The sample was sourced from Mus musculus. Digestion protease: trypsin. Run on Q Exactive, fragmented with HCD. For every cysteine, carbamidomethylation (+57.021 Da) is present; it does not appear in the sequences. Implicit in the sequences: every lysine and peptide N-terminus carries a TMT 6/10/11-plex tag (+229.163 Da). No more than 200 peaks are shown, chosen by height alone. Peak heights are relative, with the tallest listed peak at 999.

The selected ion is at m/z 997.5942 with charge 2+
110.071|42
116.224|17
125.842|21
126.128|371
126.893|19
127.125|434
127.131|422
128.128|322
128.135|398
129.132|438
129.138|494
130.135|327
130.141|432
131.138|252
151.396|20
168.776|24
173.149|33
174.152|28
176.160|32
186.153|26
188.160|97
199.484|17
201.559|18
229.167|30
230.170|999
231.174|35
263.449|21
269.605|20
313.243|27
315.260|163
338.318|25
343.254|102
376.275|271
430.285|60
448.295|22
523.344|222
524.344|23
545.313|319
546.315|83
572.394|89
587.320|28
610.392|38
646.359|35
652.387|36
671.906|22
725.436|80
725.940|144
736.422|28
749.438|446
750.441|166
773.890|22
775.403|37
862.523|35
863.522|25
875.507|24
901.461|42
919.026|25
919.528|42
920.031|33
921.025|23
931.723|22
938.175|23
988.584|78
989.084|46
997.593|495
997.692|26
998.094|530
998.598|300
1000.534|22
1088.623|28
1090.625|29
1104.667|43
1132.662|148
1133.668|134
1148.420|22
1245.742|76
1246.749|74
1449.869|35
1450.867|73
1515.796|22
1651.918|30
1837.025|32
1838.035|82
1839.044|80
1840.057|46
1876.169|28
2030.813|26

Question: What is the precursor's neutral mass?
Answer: 1993.174 Da, the result of (m/z minus 1.00728) times 2.

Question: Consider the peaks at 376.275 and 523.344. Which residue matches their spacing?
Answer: The spacing of 147.069 matches phenylalanine (F), whose residue mass is 147.068.

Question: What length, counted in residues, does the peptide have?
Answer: A total of 11 residues.

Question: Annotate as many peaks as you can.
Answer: y1 +K 376.275; y2 +F 523.344; y3 +E 652.387; y4 +P 749.438; y5 +L 862.523; y6^2+ +K 610.392; y8 +TE 1449.869; y8^2+ 725.436; y10 +SD 1651.918; b1 +I 343.254; b2 +S 430.285; b3 +D 545.313; b4 +T 646.359; b5 +E 775.403; b6 +K 1132.662; b7 +L 1245.742; b8^2+ +P 671.906; b9^2+ +E 736.422; a1 315.260; a6 1104.667; precursor-18^2+ 988.584; precursor^2+ 997.593; whole tag 230.170; reporter 126.128; reporter 127.125; reporter 127.131; reporter 128.128; reporter 128.135; reporter 129.132; reporter 129.138; reporter 130.135; reporter 130.141; reporter 131.138; whole tag M+1 231.174; y2 M+1 524.344; b3 M+1 546.315; y4 M+1 750.441; y5 M+1 863.522; precursor-18^2+ M+1 989.084; precursor^2+ M+1 998.094; precursor^2+ M+2 998.598; b6 M+1 1133.668; b7 M+1 1246.749

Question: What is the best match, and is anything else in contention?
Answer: ISDTEKLPEFK
ID confidence: 99%
Alternative assignments: none

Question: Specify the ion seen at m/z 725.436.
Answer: The ion at m/z 725.436 is y8^2+, corresponding to the last 8 residues (TEKLPEFK), charge 2+.